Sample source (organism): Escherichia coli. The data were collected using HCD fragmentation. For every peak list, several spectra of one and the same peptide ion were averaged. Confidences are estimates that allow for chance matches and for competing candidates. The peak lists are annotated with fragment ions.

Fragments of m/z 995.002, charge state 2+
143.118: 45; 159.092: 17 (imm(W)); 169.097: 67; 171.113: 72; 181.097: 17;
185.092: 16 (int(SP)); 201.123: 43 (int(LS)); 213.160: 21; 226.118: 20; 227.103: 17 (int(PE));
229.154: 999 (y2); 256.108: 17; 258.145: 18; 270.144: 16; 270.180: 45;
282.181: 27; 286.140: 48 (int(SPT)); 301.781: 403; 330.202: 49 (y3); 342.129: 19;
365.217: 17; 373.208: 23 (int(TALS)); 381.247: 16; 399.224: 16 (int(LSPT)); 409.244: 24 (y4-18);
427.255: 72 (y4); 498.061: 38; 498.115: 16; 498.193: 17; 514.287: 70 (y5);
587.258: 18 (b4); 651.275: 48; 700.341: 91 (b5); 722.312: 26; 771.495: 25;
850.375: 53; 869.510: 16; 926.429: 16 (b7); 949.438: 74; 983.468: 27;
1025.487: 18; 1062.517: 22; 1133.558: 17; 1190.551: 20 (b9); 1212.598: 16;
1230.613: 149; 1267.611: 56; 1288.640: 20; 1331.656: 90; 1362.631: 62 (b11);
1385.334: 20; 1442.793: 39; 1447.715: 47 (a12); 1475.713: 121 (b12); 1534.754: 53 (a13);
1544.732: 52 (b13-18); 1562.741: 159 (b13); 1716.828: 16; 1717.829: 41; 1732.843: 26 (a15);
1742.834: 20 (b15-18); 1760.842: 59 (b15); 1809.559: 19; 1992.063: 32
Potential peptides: {"WRDELPETYTALSPTPL": "secure"}
PTMs: none | Formula: C91H137N21O29 | Bond coverage: 9 of 16 | Protein: Protein nucleotidyltransferase SelO (selO, P77649) | Protein's organism: Escherichia coli | Residues the ladder does not order: W1-E4, P6-E7, T8-Y9, T10-A11, P16-L17